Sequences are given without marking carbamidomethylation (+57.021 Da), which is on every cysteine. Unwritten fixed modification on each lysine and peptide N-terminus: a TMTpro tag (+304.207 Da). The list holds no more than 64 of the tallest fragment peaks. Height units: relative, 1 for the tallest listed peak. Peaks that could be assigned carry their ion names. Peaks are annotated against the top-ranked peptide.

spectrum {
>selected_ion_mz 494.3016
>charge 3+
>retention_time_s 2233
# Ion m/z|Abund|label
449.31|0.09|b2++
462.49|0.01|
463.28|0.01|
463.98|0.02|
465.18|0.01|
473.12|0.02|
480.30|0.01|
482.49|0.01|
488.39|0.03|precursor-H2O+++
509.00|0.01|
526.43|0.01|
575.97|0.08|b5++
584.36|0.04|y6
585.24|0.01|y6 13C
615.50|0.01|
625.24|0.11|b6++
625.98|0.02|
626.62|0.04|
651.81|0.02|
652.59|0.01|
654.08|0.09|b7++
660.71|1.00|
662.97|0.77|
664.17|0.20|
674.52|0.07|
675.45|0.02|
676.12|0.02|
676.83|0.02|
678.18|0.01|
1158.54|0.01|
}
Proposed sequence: CKPGVVGR
Confidence: high, 90%
Next best: n/a
Chemical formula: C52[13C]14H115N15[15N]4O16S
Calculated mass: 1479.8841 Da
Explained intensity: 16%
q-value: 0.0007
Taxon: Mus musculus

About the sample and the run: Sample species: Mus musculus. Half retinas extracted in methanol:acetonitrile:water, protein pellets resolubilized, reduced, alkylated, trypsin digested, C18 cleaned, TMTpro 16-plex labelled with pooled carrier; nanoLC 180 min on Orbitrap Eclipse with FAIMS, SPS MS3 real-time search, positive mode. The sample: material: retina; mixed conditions: nine mouse strains at 4, 12 and 18 months, both sexes, plus pooled carrier channel. The protease here was trypsin. Spectra from Orbitrap Eclipse, fragmentation method CID. Low-resolution MS/MS; allow 0.5 m/z on fragment masses.